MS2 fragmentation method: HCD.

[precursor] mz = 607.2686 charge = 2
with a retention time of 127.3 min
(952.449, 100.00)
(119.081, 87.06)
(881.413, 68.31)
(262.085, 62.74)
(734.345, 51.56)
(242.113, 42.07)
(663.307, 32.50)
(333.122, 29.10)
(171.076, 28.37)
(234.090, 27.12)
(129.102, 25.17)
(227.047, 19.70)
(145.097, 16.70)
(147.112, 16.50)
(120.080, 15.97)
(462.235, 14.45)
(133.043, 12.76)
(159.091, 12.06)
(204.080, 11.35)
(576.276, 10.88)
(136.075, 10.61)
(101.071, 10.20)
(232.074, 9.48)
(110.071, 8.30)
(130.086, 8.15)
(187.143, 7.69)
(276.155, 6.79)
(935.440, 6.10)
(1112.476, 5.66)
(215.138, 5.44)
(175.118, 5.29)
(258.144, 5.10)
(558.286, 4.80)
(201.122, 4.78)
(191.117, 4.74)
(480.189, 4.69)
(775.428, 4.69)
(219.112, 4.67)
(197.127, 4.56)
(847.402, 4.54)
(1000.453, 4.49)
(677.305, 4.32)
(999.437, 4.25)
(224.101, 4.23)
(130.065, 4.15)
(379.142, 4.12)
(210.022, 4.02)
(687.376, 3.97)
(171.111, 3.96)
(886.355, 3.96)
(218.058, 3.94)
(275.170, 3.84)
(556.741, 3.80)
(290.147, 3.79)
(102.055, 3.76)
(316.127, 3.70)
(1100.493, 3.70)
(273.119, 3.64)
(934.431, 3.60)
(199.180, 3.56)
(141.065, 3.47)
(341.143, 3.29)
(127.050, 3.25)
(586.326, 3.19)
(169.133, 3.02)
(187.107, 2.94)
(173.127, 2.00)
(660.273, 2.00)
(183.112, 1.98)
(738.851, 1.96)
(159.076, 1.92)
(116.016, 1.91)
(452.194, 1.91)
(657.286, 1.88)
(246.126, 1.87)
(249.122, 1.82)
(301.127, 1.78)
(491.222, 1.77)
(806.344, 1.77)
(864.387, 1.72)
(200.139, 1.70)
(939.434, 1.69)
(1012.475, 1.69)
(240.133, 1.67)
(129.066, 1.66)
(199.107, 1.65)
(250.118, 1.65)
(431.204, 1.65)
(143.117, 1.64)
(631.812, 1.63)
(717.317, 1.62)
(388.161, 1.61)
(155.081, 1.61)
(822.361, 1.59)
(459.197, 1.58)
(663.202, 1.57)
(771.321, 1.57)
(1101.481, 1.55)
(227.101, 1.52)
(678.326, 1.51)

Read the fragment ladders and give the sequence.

The precursor sits at m/z 607.2686 with charge 2+, so the neutral mass is 1212.523 Da.

y fragments, read from the C-terminus, starting with one water and one proton (19.018):
y1 147.112: +128.094 = K
y2 276.155: +129.043 = E
y3 462.235: +186.080 = W
y4 576.276: +114.041 = N
y5 663.307: +87.031 = S
y6 734.345: +71.038 = A
y7 881.413: +147.068 = F
y8 952.449: +71.036 = A
y9 1112.476: +160.027 = C(+57.02)
From the final y ion to the full peptide (MH+): 101.05 = T

b ions in order from the N-terminus, measured from a proton (1.007):
b2 262.085: +261.078 = maybe C(+57.02) + T, or M(+15.99) + N; order not shown
b3 333.122: +71.037 = A
b4 480.189: +147.067 = F

The matching sequence is TC(+57.02)AFASNWEK, which has a calculated mass of 1212.523 Da.

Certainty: 99%
Ions assigned: y1 +K 147.11, y2 +E 276.16, y3 +W 462.24, y4 +N 576.28, y5 +S 663.31, y6 +A 734.35, y7 +F 881.41, y8 +A 952.45, y9 +C(+57.02) 1112.48, y9^2+ 556.74, b2 +TC(+57.02) 262.09, b3 +A 333.12, b4 +F 480.19, y1-H2O 129.10, y1-NH3 130.09, y2-H2O 258.14, y6-NH3 717.32, y7-NH3 864.39, y8-H2O 934.43, a2 234.09, a4 452.19, AS-H2O internal 141.07, AS internal 159.08, AF-CO internal 191.12, C(+57.02)A-CO internal 204.08, AF internal 219.11, C(+57.02)A internal 232.07, ASN internal 273.12, AFA internal 290.15, NW internal 301.13, WE internal 316.13, C(+57.02)AF internal 379.14, SNW internal 388.16, ASNW internal 459.20, E immonium 102.06, F immonium 120.08, C(cam) immonium 133.04, W immonium 159.09